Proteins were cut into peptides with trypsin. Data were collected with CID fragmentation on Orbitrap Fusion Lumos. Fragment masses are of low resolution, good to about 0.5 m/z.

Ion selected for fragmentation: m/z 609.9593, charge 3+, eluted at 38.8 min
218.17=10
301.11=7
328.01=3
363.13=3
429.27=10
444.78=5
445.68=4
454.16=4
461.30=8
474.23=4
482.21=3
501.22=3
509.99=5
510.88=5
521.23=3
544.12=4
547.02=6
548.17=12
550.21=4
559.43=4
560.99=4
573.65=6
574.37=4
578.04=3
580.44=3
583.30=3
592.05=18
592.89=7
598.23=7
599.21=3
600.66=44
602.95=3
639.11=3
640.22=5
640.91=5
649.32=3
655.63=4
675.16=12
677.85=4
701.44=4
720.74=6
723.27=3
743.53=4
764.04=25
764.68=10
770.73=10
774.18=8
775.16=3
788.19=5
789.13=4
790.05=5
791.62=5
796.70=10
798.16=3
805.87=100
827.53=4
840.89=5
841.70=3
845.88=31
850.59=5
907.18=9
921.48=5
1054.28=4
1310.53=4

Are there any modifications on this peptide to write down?
No, there is none to report.

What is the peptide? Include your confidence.
HYSYINEFVDARDAK
Match confidence: high

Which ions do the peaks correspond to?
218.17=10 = y2
301.11=7 = b2
328.01=3 = none
363.13=3 = none
429.27=10 = none
444.78=5 = none
445.68=4 = none
454.16=4 = b7 2+
461.30=8 = y8 2+
474.23=4 = none
482.21=3 = none
501.22=3 = none
509.99=5 = none
510.88=5 = none
521.23=3 = none
544.12=4 = none
547.02=6 = none
548.17=12 = none
550.21=4 = none
559.43=4 = none
560.99=4 = none
573.65=6 = none
574.37=4 = none
578.04=3 = none
580.44=3 = none
583.30=3 = none
592.05=18 = none
592.89=7 = none
598.23=7 = none
599.21=3 = none
600.66=44 = none
602.95=3 = none
639.11=3 = y11 2+
640.22=5 = none
640.91=5 = none
649.32=3 = none
655.63=4 = none
675.16=12 = y6
677.85=4 = none
701.44=4 = none
720.74=6 = y12 2+
723.27=3 = none
743.53=4 = none
764.04=25 = y13 2+
764.68=10 = none
770.73=10 = none
774.18=8 = y7
775.16=3 = y7 13C
788.19=5 = none
789.13=4 = none
790.05=5 = none
791.62=5 = none
796.70=10 = b13-H2O 2+
798.16=3 = none
805.87=100 = b13 2+
827.53=4 = none
840.89=5 = none
841.70=3 = none
845.88=31 = y14 2+
850.59=5 = none
907.18=9 = b7
921.48=5 = y8
1054.28=4 = b8
1310.53=4 = none